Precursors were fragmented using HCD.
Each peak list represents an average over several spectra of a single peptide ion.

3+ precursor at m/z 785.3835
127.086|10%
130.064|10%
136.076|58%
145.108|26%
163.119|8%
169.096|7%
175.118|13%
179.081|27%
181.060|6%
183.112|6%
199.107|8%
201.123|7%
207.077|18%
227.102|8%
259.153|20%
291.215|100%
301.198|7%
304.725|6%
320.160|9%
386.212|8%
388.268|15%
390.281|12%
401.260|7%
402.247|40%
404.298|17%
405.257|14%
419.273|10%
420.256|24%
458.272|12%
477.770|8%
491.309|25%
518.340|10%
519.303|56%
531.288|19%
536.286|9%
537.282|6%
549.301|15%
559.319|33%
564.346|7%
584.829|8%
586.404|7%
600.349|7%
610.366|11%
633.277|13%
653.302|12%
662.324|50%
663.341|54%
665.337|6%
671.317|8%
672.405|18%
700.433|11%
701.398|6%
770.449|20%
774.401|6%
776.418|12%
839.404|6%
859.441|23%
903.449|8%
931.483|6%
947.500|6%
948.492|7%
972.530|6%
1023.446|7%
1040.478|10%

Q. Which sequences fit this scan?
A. [iTRAQ4plex]-NIFPENLGMSC[Carbamidomethyl]GNLNEEK[iTRAQ4plex]
Confidence: 99%

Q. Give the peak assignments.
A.
m/z 291.22: y1 +K[iTRAQ4plex]
m/z 420.26: y2 +E
m/z 549.30: y3 +E
m/z 663.34: y4 +N
m/z 776.42: y5 +L
m/z 947.50: y7 +GN
m/z 259.15: b1 +[iTRAQ4plex]-N
m/z 519.30: b3 +IF
m/z 859.44: b6 +PEN
m/z 972.53: b7 +L
m/z 402.25: y2-H2O
m/z 531.29: y3-H2O
m/z 491.31: a3
m/z 145.11: intact tag
m/z 948.49: y7 isotope